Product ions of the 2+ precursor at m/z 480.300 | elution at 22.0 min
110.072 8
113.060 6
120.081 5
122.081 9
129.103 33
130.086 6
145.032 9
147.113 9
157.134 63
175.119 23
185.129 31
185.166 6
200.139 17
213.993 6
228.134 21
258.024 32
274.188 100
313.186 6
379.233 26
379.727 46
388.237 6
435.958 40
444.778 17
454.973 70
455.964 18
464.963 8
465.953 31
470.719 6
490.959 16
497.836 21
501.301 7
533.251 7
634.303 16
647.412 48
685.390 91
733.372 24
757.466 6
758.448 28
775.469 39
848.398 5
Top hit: ALQSTLKAK
Match probability: 98%
Runners-up: n/a
Modifications: none; Monoisotopic mass: 958.5811 Da; Protein: Connector enhancer of kinase suppressor of ras 1 (CNKSR1, Q969H4); Location: 625-633; Residues the ladder does not order: S4-A8
Labelled peaks:
| m/z | ion |
|---|---|
| 129.10 | y1-H2O |
| 130.09 | y1-NH3 |
| 147.11 | y1 |
| 157.13 | a2 |
| 185.13 | b2 |
| 200.14 | y2-H2O |
| 313.19 | b3 |
| 379.23 | y7-H2O++ |
| 379.73 | y7-NH3++ |
| 388.24 | y7++ |
| 444.78 | y8++ |
| 647.41 | y6 |
| 757.47 | y7-H2O |
| 758.45 | y7-NH3 |
| 775.47 | y7 |

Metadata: Species sampled: Homo sapiens. The enzyme used for digestion was trypsin. Peptides were fragmented with HCD.